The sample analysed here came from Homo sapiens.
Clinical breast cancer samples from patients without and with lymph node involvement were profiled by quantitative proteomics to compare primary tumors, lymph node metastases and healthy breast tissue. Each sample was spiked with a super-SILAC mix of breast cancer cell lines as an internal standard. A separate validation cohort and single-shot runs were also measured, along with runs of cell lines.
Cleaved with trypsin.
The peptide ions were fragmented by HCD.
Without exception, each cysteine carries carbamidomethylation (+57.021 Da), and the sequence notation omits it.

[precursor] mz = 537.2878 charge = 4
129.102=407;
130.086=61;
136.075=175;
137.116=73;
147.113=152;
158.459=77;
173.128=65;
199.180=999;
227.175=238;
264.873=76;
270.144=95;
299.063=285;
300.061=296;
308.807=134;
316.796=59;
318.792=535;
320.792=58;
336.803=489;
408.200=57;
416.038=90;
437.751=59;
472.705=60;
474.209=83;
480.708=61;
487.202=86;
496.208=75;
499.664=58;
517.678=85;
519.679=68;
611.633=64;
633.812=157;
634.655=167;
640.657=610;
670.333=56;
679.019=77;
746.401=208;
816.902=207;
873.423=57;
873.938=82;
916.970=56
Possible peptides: {"IISSIEQKEEN[Deamidated]KGGEDKLK": "55%", "IISSIEQ[Deamidated]KEENKGGEDKLK": "35%"}
From protein: 14-3-3 protein epsilon (YWHAE, P62258); Measured neutral mass: 2145.122 Da
Annotation for the first candidate: a2+ at 199.180; y17+++ at 640.657; y1-H2O+ at 129.102; b2+ at 227.175; y7+ at 746.401; y14++ at 816.902; y1+ at 147.113; y1-NH3+ at 130.086; y8++ at 437.751; y16++ at 916.970